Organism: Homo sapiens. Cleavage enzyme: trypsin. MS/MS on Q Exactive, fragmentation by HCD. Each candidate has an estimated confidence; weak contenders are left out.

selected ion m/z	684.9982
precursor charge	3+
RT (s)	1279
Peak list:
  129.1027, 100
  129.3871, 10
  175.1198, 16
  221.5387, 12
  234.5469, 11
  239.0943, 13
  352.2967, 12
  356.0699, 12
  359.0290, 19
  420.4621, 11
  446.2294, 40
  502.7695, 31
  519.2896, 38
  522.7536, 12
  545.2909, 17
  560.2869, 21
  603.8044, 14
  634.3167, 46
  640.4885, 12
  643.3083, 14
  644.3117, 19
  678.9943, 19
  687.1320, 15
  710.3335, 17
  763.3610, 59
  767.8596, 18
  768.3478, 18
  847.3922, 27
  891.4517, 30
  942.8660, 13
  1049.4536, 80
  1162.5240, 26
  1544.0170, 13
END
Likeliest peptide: RSQTSTADSDLKEDGISSR (fairly confident, 90%)
PTMs: none
Calculated monoisotopic mass: 2051.9720 Da
Matched intensity: 63%
Backbone bonds with an ion: 8 of 18
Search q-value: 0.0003
Stretches of unproven order: R1-S5, T6-D8, S9-D10, G15-S18
Ion assignments: y1 at 175.1198, y8^2+ at 446.2294, y9^2+ at 502.7695, y5 at 519.2896, b5 at 560.2869, y11^2+ at 603.8044, y6 at 634.3167, b6-H2O at 643.3083, b6-NH3 at 644.3117, precursor-H2O^3+ at 678.9943, b13^2+ at 710.3335, y7 at 763.3610, b14^2+ at 767.8596, b8 at 847.3922, y8 at 891.4517, b10 at 1049.4536, b11 at 1162.5240